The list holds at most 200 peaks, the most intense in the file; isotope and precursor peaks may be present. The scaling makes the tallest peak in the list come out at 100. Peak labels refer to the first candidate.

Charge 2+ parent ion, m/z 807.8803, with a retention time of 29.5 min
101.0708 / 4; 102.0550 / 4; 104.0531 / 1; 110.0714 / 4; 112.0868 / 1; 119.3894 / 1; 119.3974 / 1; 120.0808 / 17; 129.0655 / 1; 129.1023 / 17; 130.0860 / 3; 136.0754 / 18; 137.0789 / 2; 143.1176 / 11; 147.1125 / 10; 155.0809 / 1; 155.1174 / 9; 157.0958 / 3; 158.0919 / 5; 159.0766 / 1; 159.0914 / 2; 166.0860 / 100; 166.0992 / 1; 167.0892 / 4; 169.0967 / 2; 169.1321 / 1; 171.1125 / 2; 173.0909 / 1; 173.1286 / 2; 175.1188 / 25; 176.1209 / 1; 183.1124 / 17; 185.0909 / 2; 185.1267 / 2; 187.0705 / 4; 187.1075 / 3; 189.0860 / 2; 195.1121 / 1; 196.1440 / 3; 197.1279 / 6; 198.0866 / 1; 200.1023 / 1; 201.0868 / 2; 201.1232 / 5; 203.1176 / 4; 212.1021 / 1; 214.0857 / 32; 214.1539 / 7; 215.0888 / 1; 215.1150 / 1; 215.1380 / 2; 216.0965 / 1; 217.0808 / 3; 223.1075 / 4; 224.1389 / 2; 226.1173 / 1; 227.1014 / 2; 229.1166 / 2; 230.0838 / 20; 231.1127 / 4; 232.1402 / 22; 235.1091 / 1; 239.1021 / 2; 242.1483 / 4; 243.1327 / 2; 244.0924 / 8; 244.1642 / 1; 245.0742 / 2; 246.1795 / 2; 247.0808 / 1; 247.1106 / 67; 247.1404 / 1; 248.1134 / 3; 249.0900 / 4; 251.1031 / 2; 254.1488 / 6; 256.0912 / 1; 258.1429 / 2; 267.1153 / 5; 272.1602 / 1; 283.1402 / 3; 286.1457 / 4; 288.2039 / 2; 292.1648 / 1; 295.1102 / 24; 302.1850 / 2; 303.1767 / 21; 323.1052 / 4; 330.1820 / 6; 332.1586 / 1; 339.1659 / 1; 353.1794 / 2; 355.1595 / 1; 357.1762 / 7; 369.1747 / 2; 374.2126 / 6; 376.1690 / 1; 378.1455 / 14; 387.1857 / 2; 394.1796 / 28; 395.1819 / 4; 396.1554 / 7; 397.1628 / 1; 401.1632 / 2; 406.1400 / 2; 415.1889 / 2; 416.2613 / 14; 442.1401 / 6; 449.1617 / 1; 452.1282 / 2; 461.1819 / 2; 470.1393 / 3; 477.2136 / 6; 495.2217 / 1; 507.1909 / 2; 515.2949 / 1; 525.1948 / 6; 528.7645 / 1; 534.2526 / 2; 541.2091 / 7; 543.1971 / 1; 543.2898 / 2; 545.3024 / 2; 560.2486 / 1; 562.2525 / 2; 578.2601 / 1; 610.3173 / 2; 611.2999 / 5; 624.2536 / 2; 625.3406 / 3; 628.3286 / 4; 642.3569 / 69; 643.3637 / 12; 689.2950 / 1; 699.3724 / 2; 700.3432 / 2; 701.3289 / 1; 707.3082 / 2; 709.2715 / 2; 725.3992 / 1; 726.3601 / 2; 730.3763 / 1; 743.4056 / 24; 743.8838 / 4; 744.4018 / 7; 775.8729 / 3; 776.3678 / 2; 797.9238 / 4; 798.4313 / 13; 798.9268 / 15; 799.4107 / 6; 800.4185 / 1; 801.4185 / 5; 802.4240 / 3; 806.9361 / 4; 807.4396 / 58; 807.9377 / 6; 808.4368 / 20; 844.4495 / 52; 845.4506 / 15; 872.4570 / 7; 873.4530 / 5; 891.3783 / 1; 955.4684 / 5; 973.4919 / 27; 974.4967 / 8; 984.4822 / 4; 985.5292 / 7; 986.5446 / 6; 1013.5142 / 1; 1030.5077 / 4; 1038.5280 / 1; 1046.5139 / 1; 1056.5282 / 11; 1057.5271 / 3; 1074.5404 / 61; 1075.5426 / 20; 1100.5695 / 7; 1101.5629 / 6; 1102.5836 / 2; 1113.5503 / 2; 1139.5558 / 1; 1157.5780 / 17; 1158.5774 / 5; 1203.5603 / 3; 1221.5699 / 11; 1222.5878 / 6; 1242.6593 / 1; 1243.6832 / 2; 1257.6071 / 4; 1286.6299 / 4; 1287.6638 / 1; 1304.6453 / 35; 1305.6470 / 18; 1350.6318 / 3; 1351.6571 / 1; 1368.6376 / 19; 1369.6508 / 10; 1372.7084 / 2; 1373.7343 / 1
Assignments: 642.3569 (y6+), 247.1106 (b2+), 1074.5404 (y10+), 844.4495 (y8+), 1304.6453 (y12-CH4SO+), 394.1796 (b3+), 973.4919 (y9+), 175.1188 (y1+), 743.4056 (y7+), 295.1102 (internal-M(ox)F), 232.1402 (y2+), 303.1767 (y3+), 1075.5426 (y10+ iso1), 1368.6376 (y12+), 1305.6470 (y12-CH4SO+ iso1), 120.0808 (immonium F), 1157.5780 (y11-CH4SO+), 183.1124 (b2-CH4SO+), 845.4506 (y8+ iso1), 416.2613 (y4+), 378.1455 (internal-FM(ox)T-H2O), 643.3637 (y6+ iso1), 1221.5699 (y11+), 1056.5282 (y10-H2O+), 1369.6508 (y12+ iso1), 974.4967 (y9+ iso1), 541.2091 (b4+), 396.1554 (internal-FM(ox)T), 330.1820 (b3-CH4SO+), 477.2136 (b4-CH4SO+), 267.1153 (internal-M(ox)F-CO), 158.0919 (y1-NH3+), 1158.5774 (y11-CH4SO+ iso1), 242.1483 (internal-LAG), 395.1819 (b3+ iso1), 102.0550 (immonium E), 101.0708 (internal-AG-CO), 249.0900 (internal-M(ox)T), 1350.6318 (y12-H2O+), 1057.5271 (y10-H2O+ iso1), 248.1134 (b2+ iso1), 1203.5603 (y11-H2O+), 775.8729 (precursor-CH4SO++), 545.3024 (y5+), 215.1380 (internal-EL-CO), 624.2536 (b5-H2O+), 185.1267 (internal-LA), 776.3678 (precursor-CH4SO++ iso1), 707.3082 (b6-CH4SO+), 227.1014 (internal-PE), 243.1327 (internal-EL), 112.0868 (immonium R-NH3), 104.0531 (immonium M), 129.0655 (internal-AG), 176.1209 (y1+ iso1), 725.3992 (y7-H2O+), 215.1150 (y2-NH3+), 397.1628 (internal-FM(ox)T iso1), 543.1971 (internal-M(ox)FM(ox)T), 578.2601 (b5-CH4SO+), 376.1690 (b3-H2O+), 528.7645 (y10-H2O++)
Peptide call: VM(ox)FM(ox)TETTPELAGR
Assignment confidence: confident, 99%
Modifications: oxidation on M2 and oxidation on M4
Precursor error: +1.9 ppm
Order taken from the database: V1-M2

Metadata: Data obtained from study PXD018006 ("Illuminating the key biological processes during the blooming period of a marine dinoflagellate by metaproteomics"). The sample derives from Prorocentrum donghaiense. Sample details: material: cells (field phytoplankton); setting: coastal sea, dinoflagellate bloom area; extract: tryptic peptides, high-pH reversed-phase fraction. Enzyme used for proteolysis: trypsin. Instrument used: Q Exactive HF. Fragmentation used: HCD.